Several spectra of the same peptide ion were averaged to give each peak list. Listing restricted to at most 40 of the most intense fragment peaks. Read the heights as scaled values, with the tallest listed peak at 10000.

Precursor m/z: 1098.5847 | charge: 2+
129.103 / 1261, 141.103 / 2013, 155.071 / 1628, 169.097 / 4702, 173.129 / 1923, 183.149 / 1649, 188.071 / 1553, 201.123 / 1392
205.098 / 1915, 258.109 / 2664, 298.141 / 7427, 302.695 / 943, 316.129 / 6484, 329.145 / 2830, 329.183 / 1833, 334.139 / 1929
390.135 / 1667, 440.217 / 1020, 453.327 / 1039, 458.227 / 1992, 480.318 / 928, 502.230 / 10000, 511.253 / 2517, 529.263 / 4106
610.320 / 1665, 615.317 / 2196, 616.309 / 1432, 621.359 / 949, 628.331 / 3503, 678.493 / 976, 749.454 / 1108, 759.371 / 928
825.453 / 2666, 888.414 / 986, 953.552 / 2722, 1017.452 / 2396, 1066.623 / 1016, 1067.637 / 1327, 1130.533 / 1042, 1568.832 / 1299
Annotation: 205.10: y1; 334.14: y2; 502.23: y4; 615.32: y5; 825.45: y7; 953.55: y8; 1066.62: y9; 1568.83: y13; 201.12: b2; 329.18: b3; 458.23: b4; 529.26: b5; 628.33: b6; 759.37: b7; 888.41: b8; 1017.45: b9; 1130.53: b10; 316.13: y2-H2O; 440.22: b4-H2O; 511.25: b5-H2O; 610.32: b6-H2O; 173.13: a2; 141.10: internal PA-CO; 169.10: internal PA; 258.11: internal QE; 298.14: internal PAE; 329.15: internal QEA; 390.14: internal MEE; 621.36: internal PILPAE; 1067.64: y9 isotope
Best match: SLQEAVMEEIIKPILPAEW
Chance of being right: 99%
PTMs: none
Elemental formula: C101H162N22O30S
Calculated monoisotopic mass: 2195.1548 Da
Matched intensity: 86%
Cleavages seen: 15 of 18
Residues whose order the peaks leave open: S1-L2, P13-I14, P16-A17

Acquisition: Sample source (organism): Escherichia coli. MS/MS fragmentation: HCD.